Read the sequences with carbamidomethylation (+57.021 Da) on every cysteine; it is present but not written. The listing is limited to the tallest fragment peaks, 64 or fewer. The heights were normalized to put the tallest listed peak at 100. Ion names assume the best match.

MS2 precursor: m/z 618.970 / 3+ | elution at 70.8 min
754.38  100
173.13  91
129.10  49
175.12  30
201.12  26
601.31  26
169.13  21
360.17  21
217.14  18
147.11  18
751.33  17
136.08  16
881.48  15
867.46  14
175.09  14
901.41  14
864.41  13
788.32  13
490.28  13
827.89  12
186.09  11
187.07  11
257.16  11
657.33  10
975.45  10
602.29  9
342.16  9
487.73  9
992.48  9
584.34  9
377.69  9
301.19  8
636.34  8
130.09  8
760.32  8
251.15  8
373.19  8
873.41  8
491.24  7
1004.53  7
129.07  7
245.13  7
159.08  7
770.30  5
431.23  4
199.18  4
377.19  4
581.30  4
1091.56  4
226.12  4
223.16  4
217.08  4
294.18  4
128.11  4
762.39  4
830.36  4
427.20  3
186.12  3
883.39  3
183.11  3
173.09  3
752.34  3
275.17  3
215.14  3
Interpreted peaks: {"175.12": "y1 +R", "431.23": "y3 +QQ", "657.33": "y5 +PE", "754.38": "y6 +P", "377.69": "y6(2+)", "867.46": "y7 +L", "1004.53": "y8 +H", "1091.56": "y9 +S", "827.89": "y14(2+)", "201.12": "b2 +TV", "183.11": "b2-18", "173.13": "a2"}
Likeliest peptide: TVATEDFSHLPPEQQR (high)
PTMs: none
Elemental formula: C80H123N23O28
Matched intensity: 38%
Cleavages seen: 8 of 15
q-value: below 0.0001
Protein match: Cdc42-interacting protein 4 (Trip10, Q8CJ53)
Protein positions: 385-400

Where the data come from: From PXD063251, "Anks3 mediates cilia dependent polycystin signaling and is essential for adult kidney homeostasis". The origin of the sample is Mus musculus. Sample conditions: strain: Pkd1 flox/flox; Pax8rtTA; TetOCre; material: primary kidney cell culture; extract: anti-Anks3 immunoprecipitate, 75 kDa gel band. Peptides were generated by digestion with trypsin. Spectrometer: Q Exactive Plus.